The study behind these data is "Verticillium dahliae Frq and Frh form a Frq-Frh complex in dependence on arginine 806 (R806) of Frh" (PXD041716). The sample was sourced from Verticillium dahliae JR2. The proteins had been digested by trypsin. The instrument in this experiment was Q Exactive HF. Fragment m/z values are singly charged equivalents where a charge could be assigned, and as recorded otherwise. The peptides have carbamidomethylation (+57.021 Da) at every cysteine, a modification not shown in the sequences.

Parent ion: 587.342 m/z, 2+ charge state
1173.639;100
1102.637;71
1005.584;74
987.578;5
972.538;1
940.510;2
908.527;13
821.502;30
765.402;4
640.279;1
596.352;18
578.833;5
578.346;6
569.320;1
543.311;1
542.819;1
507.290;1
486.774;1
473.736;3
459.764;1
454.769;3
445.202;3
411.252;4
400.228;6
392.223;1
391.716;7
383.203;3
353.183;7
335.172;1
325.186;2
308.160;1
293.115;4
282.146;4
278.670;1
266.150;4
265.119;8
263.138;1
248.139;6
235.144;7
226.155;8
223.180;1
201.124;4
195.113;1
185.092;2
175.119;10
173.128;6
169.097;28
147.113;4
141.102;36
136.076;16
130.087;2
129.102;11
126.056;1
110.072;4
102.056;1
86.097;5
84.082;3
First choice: APPSPKPVPGAR (prob. 0.99)
Modified residues: none
Monoisotopic mass: 1172.6666 Da
Backbone bonds with an ion: 7 of 11
Residues whose order the peaks leave open: P5-K6, P7-V8, P9-A11
Marked peaks:
1173.639;100 unknown
1102.637;71 y11
1005.584;74 y10
987.578;5 y10-H2O
972.538;1 unknown
940.510;2 unknown
908.527;13 y9
821.502;30 y8
765.402;4 unknown
640.279;1 unknown
596.352;18 y6
578.833;5 prec-NH3++
578.346;6 unknown
569.320;1 unknown
543.311;1 y11-NH3++
542.819;1 y11-H2O++
507.290;1 internal PPSPK
486.774;1 unknown
473.736;3 unknown
459.764;1 unknown
454.769;3 y9++
445.202;3 unknown
411.252;4 y8++
400.228;6 y4
392.223;1 unknown
391.716;7 unknown
383.203;3 y4-NH3
353.183;7 b4
335.172;1 b4-H2O
325.186;2 a4
308.160;1 unknown
293.115;4 unknown
282.146;4 internal PPS
278.670;1 unknown
266.150;4 b3
265.119;8 unknown
263.138;1 unknown
248.139;6 b3-H2O
235.144;7 unknown
226.155;8 internal PK
223.180;1 unknown
201.124;4 unknown
195.113;1 internal PP
185.092;2 internal PS
175.119;10 y1
173.128;6 unknown
169.097;28 b2
147.113;4 unknown
141.102;36 a2
136.076;16 unknown
130.087;2 unknown
129.102;11 unknown
126.056;1 unknown
110.072;4 unknown
102.056;1 unknown
86.097;5 unknown
84.082;3 K-NH3 immonium